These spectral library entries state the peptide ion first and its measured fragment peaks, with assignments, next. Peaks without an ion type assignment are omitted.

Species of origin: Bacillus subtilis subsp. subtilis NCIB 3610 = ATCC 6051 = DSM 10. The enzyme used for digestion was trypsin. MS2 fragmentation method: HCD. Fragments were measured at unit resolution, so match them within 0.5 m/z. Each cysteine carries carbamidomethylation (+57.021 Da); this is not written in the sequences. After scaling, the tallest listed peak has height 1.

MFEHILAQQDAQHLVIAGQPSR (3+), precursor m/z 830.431
1077.6 / 0.340 [y10]
973.4 / 0.173 [b17^2 or y18^2]
941.4 / 0.344 [y9 iso1]
940.4 / 0.593 [y9]
828.3 / 0.554 [y8 iso1]
827.3 / 1.000 [y8]
775.2 / 0.091 [b13^2]
771.3 / 0.282 [b6]
753.3 / 0.109 [b6-H2O]
728.3 / 0.597 [y7]
659.2 / 0.198 [b5 iso1]
658.2 / 0.408 [b5]
616.3 / 0.135 [y6 iso1]
615.3 / 0.498 [y6]
546.1 / 0.228 [b4 iso1]
545.1 / 0.541 [b4]
544.2 / 0.379 [y5]
527.1 / 0.108 [b4-H2O or y5-NH3]
408.0 / 0.110 [b3]
359.2 / 0.299 [y3]
251.1 / 0.685 [a2]
244.0 / 0.109 [y2-H2O or y4^2]
Reliability: 0.99

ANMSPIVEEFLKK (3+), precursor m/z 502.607
1189.6 / 0.041 [y10]
1103.6 / 0.085 [y9 iso1]
1102.6 / 0.132 [y9]
1005.5 / 0.111 [y8]
893.5 / 0.154 [y7 iso1]
892.5 / 0.360 [y7]
793.3 / 0.175 [y6]
664.3 / 0.117 [y5]
661.1 / 0.139 [y11^2]
595.5 / 0.364 [y10^2]
551.9 / 1.000 [y9^2]
535.3 / 0.081 [y4]
484.1 / 0.249 [b5-NH3]
483.2 / 0.169 [b5-H2O]
388.2 / 0.136 [y3]
371.2 / 0.082 [y3-NH3]
300.1 / 0.109 [b3-NH3]
275.2 / 0.144 [y2]
Reliability: 0.99

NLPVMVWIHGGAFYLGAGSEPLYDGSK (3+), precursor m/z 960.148
1181.5 / 0.503 [y12 iso1]
1180.5 / 0.795 [y12]
1162.4 / 0.282 [y22^2 or y12-H2O]
1123.4 / 0.172 [y11]
1053.5 / 0.274 [y10 iso1]
1052.5 / 0.476 [y10]
995.4 / 0.237 [y9]
942.5 / 0.181 [b18^2]
908.3 / 0.170 [y8]
780.3 / 0.423 [y7 iso1]
779.3 / 1.000 [y7]
682.3 / 0.119 [y6]
654.4 / 0.140 [b6]
647.3 / 0.119 [y13^2]
570.2 / 0.148 [y5 iso1]
569.2 / 0.425 [y5]
406.2 / 0.344 [y4]
325.1 / 0.174 [b3]
291.2 / 0.282 [y3]
228.1 / 0.464 [b2]
200.3 / 0.495 [a2]
Reliability: 0.99

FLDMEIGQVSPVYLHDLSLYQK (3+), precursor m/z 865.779
1117.5 / 0.095 [y9 iso1]
1116.5 / 0.139 [y9]
1004.3 / 0.137 [y8 iso1]
1003.4 / 0.179 [y8]
831.6 / 0.155 [y14^2]
782.1 / 0.368 [y13^2]
738.6 / 0.457 [y12^2]
638.2 / 0.141 [y5]
636.2 / 0.170 [b5]
551.2 / 0.311 [y4]
489.1 / 0.180 [b4-H2O]
438.1 / 0.501 [y3]
377.1 / 0.240 [b3 iso1]
376.2 / 1.000 [b3]
275.2 / 0.116 [y2]
261.2 / 0.432 [b2]
243.1 / 0.249 [b2-H2O]
233.2 / 0.665 [a2]
Reliability: 0.99